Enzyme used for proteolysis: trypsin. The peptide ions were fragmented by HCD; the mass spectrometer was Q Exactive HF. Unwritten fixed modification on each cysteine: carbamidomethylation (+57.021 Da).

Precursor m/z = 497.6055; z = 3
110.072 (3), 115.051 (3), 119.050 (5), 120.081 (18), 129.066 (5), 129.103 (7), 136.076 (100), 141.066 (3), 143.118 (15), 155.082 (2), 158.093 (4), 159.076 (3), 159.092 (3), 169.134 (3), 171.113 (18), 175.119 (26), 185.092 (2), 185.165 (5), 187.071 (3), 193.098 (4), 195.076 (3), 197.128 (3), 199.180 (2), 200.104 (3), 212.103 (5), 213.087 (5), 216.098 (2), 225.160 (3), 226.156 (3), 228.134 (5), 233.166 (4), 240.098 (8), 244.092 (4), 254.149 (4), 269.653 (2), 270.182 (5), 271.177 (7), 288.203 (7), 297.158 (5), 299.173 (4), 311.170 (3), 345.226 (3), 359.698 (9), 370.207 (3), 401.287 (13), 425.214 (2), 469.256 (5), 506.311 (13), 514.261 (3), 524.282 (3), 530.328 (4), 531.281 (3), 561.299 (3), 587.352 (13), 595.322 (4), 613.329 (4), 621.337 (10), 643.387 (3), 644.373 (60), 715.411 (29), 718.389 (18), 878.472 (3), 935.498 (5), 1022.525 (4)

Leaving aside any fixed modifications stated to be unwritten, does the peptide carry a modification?
No, none to report.

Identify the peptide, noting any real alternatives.
VAVAGASGYAGGELLR [85%]; or VAVAGASGYAGGEILR [15%]
These differ only by I and L, which have the same mass.

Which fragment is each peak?
y1 175.119, y2 288.203, y3 401.287, y4 530.328, y5 587.352, y6 644.373, y7 715.411, y8 878.472, y9 935.498, y10 1022.525, b2 171.113, b3 270.182, b8 613.329, y1-NH3 158.093, y2-NH3 271.177, b8-H2O 595.322, a2 143.118, int GG 115.051, int AG 129.066, int AS-H2O 141.066, int AS 159.076, int GE 187.071, int AGA 200.104, int GAS 216.098, int VAG 228.134, int GGE 244.092, int AVAG 299.173, Imm-Y 136.076

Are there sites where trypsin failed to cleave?
No site was missed.

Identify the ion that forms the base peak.
Ion: Imm-Y. m/z: 136.076. Corresponds to the immonium ion of tyrosine.

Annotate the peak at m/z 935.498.
Identity of m/z 935.498: y9 - the last 9 residues (GYAGGELLR), charge 1+.

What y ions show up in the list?
y1, y2, y3, y4, y5, y6, y7, y8, y9 and y10.